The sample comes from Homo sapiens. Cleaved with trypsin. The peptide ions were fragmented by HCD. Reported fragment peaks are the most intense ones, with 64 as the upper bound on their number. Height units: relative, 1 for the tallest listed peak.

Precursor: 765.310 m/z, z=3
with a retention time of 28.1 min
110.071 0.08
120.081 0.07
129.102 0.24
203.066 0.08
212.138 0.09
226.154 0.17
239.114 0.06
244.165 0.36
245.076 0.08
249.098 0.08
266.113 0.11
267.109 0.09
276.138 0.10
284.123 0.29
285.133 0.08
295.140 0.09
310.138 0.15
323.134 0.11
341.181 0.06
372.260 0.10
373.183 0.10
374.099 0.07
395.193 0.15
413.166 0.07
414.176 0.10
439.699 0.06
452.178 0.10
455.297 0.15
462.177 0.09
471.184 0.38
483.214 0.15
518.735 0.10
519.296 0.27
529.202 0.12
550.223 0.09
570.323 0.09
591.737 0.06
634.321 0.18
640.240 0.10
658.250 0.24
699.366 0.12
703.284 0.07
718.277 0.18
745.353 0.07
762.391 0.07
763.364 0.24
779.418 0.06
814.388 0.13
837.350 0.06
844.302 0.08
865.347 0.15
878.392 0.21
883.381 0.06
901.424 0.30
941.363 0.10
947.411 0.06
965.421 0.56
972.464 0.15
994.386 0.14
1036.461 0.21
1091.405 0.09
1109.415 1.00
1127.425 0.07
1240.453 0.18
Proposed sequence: EGPGEEHFEDMASDEDM(ox)KPK
Match confidence: almost certain
Chemical formula: C94H140N24O39S2; Bonds covered: 11 of 19; Protein: AT-rich interactive domain-containing protein 3A (ARID3A, Q99856); Residues: 107-126; Measured neutral mass: 2292.908 Da; Stretches of unproven order: E1-G2, G4-D10, P19-K20
What each peak is:
110.071 0.08 <Imm-H>
120.081 0.07 <Imm-F>
129.102 0.24 <y(1)-18>
203.066 0.08 <int. SD>
212.138 0.09 <none>
226.154 0.17 <y(2)-18>
239.114 0.06 <int. EH-28>
244.165 0.36 <y(2)>
245.076 0.08 <int. ED>
249.098 0.08 <int. EH-18>
266.113 0.11 <b(3)-18>
267.109 0.09 <int. EH>
276.138 0.10 <int. M(ox)K>
284.123 0.29 <b(3)>
285.133 0.08 <int. HF>
295.140 0.09 <none>
310.138 0.15 <none>
323.134 0.11 <b(4)-18>
341.181 0.06 <none>
372.260 0.10 <y(3)>
373.183 0.10 <y(6)-18^2>
374.099 0.07 <none>
395.193 0.15 <none>
413.166 0.07 <int. PGEE>
414.176 0.10 <int. EHF>
439.699 0.06 <y(7)^2>
452.178 0.10 <b(5)-18>
455.297 0.15 <y(4)-64>
462.177 0.09 <none>
471.184 0.38 <none>
483.214 0.15 <y(8)^2>
518.735 0.10 <y(9)^2>
519.296 0.27 <y(4)>
529.202 0.12 <int. HFED>
550.223 0.09 <int. PGEEH>
570.323 0.09 <y(5)-64>
591.737 0.06 <none>
634.321 0.18 <y(5)>
640.240 0.10 <none>
658.250 0.24 <none>
699.366 0.12 <y(6)-64>
703.284 0.07 <y(18)^3>
718.277 0.18 <b(7)-18>
745.353 0.07 <y(6)-18>
762.391 0.07 <none>
763.364 0.24 <y(6)>
779.418 0.06 <none>
814.388 0.13 <y(7)-64>
837.350 0.06 <none>
844.302 0.08 <none>
865.347 0.15 <b(8)-18>
878.392 0.21 <y(7)>
883.381 0.06 <none>
901.424 0.30 <y(8)-64>
941.363 0.10 <none>
947.411 0.06 <y(8)-18>
965.421 0.56 <y(8)>
972.464 0.15 <y(9)-64>
994.386 0.14 <b(9)-18>
1036.461 0.21 <y(9)>
1091.405 0.09 <none>
1109.415 1.00 <b(10)-18>
1127.425 0.07 <b(10)>
1240.453 0.18 <b(11)-18>